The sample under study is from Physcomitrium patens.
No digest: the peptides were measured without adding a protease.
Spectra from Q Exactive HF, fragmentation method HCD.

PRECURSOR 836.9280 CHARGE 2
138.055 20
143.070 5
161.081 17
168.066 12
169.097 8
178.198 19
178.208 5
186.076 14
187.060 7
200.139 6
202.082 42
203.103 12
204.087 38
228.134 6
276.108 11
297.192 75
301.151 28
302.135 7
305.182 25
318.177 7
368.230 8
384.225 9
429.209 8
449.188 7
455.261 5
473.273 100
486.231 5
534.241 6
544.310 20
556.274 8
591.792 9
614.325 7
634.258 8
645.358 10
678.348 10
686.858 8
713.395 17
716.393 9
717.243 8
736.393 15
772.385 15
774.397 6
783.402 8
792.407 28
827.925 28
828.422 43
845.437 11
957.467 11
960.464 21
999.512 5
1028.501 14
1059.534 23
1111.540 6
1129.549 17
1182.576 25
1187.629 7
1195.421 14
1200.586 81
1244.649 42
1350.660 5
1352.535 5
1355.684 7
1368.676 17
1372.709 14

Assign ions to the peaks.
- 305.182: y3
- 473.273: y5
- 544.310: y6
- 645.358: y7
- 716.393: y8
- 845.437: y9
- 960.464: y10
- 1059.534: y11
- 1187.629: y12
- 1244.649: y13
- 1372.709: y14
- 686.858: y14 2+
- 736.393: y15 2+
- 202.082: b2
- 301.151: b3
- 429.209: b4
- 486.231: b5
- 614.325: b6
- 713.395: b7
- 828.422: b8
- 957.467: b9
- 1028.501: b10
- 1129.549: b11
- 1200.586: b12
- 1368.676: b14
- 792.407: b16 2+
- 455.261: y5-H2O
- 1355.684: y14-NH3
- 678.348: y14-NH3 2+
- 1111.540: b11-H2O
- 556.274: b11-H2O 2+
- 1182.576: b12-H2O
- 591.792: b12-H2O 2+
- 1350.660: b14-H2O
- 783.402: b16-H2O 2+
- 827.925: precursor-H2O 2+
- 169.097: int AP
- 200.139: int AK
- 228.134: int VQ
- 297.192: int PAK
- 302.135: int EAT
- 368.230: int APAK
- 384.225: int PAKS

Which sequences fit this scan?
1) SNVQGKVDEATAPAKSA [99%]